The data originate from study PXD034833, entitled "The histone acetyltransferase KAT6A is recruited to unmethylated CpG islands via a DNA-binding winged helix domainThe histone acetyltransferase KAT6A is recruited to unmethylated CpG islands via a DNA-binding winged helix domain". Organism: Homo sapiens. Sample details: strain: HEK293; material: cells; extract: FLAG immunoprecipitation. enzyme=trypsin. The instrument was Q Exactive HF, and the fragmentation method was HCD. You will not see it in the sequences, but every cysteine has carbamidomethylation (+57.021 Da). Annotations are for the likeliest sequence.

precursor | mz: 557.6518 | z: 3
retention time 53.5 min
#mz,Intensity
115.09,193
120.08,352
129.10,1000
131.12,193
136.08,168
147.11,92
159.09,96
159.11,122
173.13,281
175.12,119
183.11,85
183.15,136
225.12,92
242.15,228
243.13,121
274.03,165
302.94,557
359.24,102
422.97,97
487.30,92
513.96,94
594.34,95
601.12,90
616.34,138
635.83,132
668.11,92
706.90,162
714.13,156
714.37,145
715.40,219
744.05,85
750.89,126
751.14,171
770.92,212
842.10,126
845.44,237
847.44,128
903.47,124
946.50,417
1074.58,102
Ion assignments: 175.12: y_1; 359.24: y_3; 487.30: y_4; 616.34: y_5; 845.44: y_7; 946.50: y_8; 1074.58: y_9; 594.34: y_10(2+); 715.40: y_12(2+); 242.15: b_2; 706.90: y_12-NH3(2+); 770.92: y_13-NH3(2+); 225.12: b_2-NH3
Top hit: LQELLKTTQEQLAR, probability 99%
Mods: none; Elemental formula: C72H127N21O24; Precursor mass error: -1.6 ppm; Cleavages seen: 9 of 13; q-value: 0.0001; Precursor neutral mass: 1669.934 Da; Order not shown by the fragments: L1-Q2, E3-L4, T8-Q9, L12-A13